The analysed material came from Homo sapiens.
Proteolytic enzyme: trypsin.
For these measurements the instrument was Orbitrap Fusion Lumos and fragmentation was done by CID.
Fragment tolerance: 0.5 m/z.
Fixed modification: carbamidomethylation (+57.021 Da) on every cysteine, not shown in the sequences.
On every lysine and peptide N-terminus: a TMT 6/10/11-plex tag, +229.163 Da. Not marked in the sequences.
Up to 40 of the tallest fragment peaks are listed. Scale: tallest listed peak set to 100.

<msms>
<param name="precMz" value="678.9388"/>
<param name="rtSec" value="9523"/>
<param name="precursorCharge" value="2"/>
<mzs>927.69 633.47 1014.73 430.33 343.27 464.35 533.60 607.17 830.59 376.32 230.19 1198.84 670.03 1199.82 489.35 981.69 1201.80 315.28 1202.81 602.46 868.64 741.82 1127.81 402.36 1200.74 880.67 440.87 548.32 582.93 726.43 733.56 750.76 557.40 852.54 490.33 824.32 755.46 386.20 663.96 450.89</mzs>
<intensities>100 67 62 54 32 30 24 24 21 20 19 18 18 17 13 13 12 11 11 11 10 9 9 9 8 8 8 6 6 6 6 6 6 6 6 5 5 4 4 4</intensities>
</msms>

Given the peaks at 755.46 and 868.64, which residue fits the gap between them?
Subtraction gives 113.18, which matches the residue mass of leucine or isoleucine (L/I) (113.08).

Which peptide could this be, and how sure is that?
LSPPMLLK (99%)

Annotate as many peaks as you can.
315.28 -> a1 | 343.27 -> b1 | 376.32 -> y1 | 402.36 -> a2 | 430.33 -> b2 | 464.35 -> y6++ | 489.35 -> y2 | 490.33 -> y2 isotope | 602.46 -> y3 | 670.03 -> precursor-H2O++ | 733.56 -> y4 | 755.46 -> b5 | 830.59 -> y5 | 868.64 -> b6 | 927.69 -> y6 | 981.69 -> b7 | 1014.73 -> y7

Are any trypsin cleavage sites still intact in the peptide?
Missed cleavages: none.

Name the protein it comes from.
Retinoblastoma-associated protein (RB1, P06400), residues 229 to 236.